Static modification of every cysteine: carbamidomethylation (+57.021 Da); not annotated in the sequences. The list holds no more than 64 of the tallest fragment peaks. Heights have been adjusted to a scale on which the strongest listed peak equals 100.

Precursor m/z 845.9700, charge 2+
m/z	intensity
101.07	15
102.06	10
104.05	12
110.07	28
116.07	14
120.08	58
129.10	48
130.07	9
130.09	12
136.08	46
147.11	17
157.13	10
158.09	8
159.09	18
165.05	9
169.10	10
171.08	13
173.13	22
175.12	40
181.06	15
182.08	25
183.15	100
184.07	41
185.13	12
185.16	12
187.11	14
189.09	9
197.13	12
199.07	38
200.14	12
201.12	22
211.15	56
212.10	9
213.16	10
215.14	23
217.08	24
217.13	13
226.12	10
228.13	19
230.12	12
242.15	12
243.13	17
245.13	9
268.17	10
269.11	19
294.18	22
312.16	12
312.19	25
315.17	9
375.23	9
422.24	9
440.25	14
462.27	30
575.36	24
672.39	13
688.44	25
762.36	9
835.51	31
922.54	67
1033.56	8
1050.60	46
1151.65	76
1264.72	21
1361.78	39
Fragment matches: {"internal LP-CO": 183.15, "y10+": 1151.65, "y8+": 922.54, "imm(F)": 120.08, "internal LP": 211.15, "y9+": 1050.60, "y1+": 175.12, "y12+": 1361.78, "b2-H2O+": 199.07, "y7+": 835.51, "y4+": 462.27, "internal PLT": 312.19, "y6+": 688.44, "b2+": 217.08, "y5+": 575.36, "internal LT": 215.14, "internal PLT-H2O": 294.18, "internal SL-CO": 173.13, "internal SL": 201.12, "y11+": 1264.72, "imm(Q)": 101.07, "internal PLTQ": 440.25, "y12-H2O++": 672.39, "b3-H2O+": 312.16, "internal TQ": 230.12, "internal LT-H2O": 197.13, "a1+": 102.06, "internal TQ-H2O": 212.10, "y3+": 375.23, "a2+": 189.09, "y9-NH3+": 1033.56, "y1-NH3+": 158.09}
Peptide: ESLPLTQSFLLSSLR - 99%
Calculated monoisotopic mass: 1689.9301 Da
Explained intensity: 64%
Backbone bonds with an ion: 12 of 14
Source protein: Chromosome segregation protein (mus-27, Q1K8G8)
Residues: 757-771
Observed mass: 1689.925 Da
Residues whose order the peaks leave open: E1-S2, S13-L14

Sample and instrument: Organism(s): Neurospora crassa. Recorded for this sample: strain: FGSC 2489; genotype: wild type; medium: Vogel's salts, pre-grown on 2% sucrose; treatment: cellobiose; dose: 0.5%; time: 2 minute. The peptides come from proteins digested with trypsin. Measured on Q Exactive.